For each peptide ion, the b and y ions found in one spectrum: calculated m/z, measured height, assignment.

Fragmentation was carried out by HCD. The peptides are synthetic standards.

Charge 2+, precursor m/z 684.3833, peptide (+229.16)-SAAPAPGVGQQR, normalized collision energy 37
```text
	175.119	32 = y1
	303.178	4 = y2
	317.202	36 = b1
	371.204	3 = y7^2
	388.239	70 = b2
	459.276	100 = b3
	488.258	9 = y4
	556.329	11 = b4
	587.326	3 = y5
	627.366	65 = b5
	644.347	4 = y6
	741.400	37 = y7
	781.441	21 = b7
	812.437	10 = y8
	880.509	11 = b8
	909.490	95 = y9
	937.530	6 = b9
	980.527	26 = y10
	1051.564	27 = y11
	1065.589	5 = b10
```

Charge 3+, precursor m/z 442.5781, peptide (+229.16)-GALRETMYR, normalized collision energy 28
```text
	175.119	94 = y1
	235.115	3 = y3^2
	285.639	8 = y4^2
	287.192	4 = b1
	314.211	65 = b4^2
	338.182	29 = y2
	358.229	67 = b2
	378.732	27 = b5^2
	429.256	32 = b6^2
	469.223	34 = y3
	471.313	47 = b3
	484.753	4 = y7^2
	494.776	91 = b7^2
	570.270	45 = y4
	576.308	100 = b8^2
	699.313	39 = y5
```

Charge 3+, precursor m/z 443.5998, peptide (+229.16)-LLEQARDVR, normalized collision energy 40
```text
	175.119	38 = y1
	274.187	100 = y2
	343.254	38 = b1
	372.709	3 = y6^2
	389.214	7 = y3
	456.338	26 = b2
	470.793	6 = b6^2
	493.773	2 = y8^2
	528.306	17 = b7^2
	585.381	18 = b3
	713.440	4 = b4
	784.477	3 = b5
```

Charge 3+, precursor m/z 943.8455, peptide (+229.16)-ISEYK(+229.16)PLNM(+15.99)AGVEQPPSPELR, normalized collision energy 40
```text
	175.119	69 = y1
	288.203	57 = y2
	343.254	57 = b1
	349.695	2 = y6^2
	398.222	5 = y7^2
	417.246	2 = y3
	430.286	25 = b2
	514.298	30 = y4
	540.329	75 = b5^2
	559.329	68 = b3
	588.855	10 = b6^2
	601.330	11 = y5
	645.397	23 = b7^2
	698.383	34 = y6
	702.419	60 = b8^2
	722.392	41 = b4
	775.936	5 = b9^2
	795.436	100 = y7
	811.455	5 = b10^2
	839.966	7 = b11^2
	889.500	4 = b12^2
	923.495	42 = y8
	1052.537	19 = y9
	1079.650	19 = b5
	1151.605	8 = y10
	1208.627	22 = y11
	1279.664	24 = y12
	1403.830	3 = b8
```

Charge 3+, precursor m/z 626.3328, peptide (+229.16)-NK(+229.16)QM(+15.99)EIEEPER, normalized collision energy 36
```text
	175.119	100 = y1
	304.162	3 = y2
	344.213	12 = b1
	351.239	18 = b2^2
	401.214	96 = y3
	415.268	28 = b3^2
	488.786	7 = b4^2
	530.257	39 = y4
	553.307	25 = b5^2
	609.849	12 = b6^2
	659.299	16 = y5
	674.371	28 = b7^2
	701.471	3 = b2
	738.892	33 = b8^2
	767.393	3 = y10^2
	772.384	21 = y6
	787.418	7 = b9^2
	851.940	14 = b10^2
	901.426	14 = y7
	1048.462	3 = y8
```

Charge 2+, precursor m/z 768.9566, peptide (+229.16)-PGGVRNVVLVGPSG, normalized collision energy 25
```text
	260.124	38 = y3
	317.146	48 = y4
	416.214	14 = y5
	504.811	10 = b8^2
	529.298	5 = y6
	561.353	29 = b9^2
	610.887	100 = b10^2
	639.398	38 = b11^2
	687.925	10 = b12^2
	731.441	33 = b13^2
	1008.615	10 = b8
	1121.699	14 = b9
	1220.768	33 = b10
	1277.789	19 = b11
```

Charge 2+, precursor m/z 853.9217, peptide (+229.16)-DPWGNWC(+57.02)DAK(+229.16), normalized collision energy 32
```text
	345.197	100 = b1
	376.276	19 = y1
	442.250	5 = b2
	447.313	64 = y2
	562.340	10 = y3
	628.329	7 = b3
	633.300	2 = y8^2
	681.827	21 = y9^2
	685.351	8 = b4
	722.370	18 = y4
	799.394	15 = b5
	908.450	15 = y5
	985.473	7 = b6
	1022.493	9 = y6
	1079.514	24 = y7
	1145.504	3 = b7
	1260.531	33 = b8
	1265.594	6 = y8
	1331.568	5 = b9
	1362.646	64 = y9
```

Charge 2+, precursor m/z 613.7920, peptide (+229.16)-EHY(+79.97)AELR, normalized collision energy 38
```text
	175.119	97 = y1
	288.203	100 = y2
	359.213	30 = b1
	405.673	18 = b4^2
	417.246	5 = y3
	434.689	6 = y6^2
	470.194	48 = b5^2
	488.283	6 = y4
	496.272	27 = b2
	526.736	8 = b6^2
	731.312	8 = y5
	739.301	14 = b3
	810.339	19 = b4
	868.371	26 = y6
	939.381	52 = b5
	1052.465	21 = b6
```

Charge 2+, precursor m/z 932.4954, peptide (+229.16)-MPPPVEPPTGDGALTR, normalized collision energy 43
```text
	175.119	26 = y1
	276.167	6 = y2
	361.211	56 = b1
	389.251	3 = y3
	444.233	6 = y9^2
	458.263	11 = b2
	460.288	3 = y4
	492.759	16 = y10^2
	517.309	100 = y5
	632.336	4 = y6
	689.358	6 = y7
	703.867	3 = y14^2
	790.405	5 = y8
	880.480	2 = b6
	887.458	12 = y9
	984.511	42 = y10
	1113.553	3 = y11
	1212.622	2 = y12
	1309.675	6 = y13
	1406.727	1 = y14
	1503.780	1 = y15
```

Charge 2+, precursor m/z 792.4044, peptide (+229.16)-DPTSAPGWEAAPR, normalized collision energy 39
```text
	175.119	8 = y1
	272.172	15 = y2
	343.209	6 = y3
	345.197	100 = b1
	414.246	26 = y4
	442.250	2 = b2
	543.289	6 = y5
	630.330	10 = b4
	701.367	20 = b5
	729.368	1 = y6
	786.389	2 = y7
	855.441	7 = b7
	883.442	15 = y8
	954.479	4 = y9
	1041.520	6 = b8
	1142.559	2 = y11
	1170.563	2 = b9
	1239.612	37 = y12
	1241.600	2 = b10
```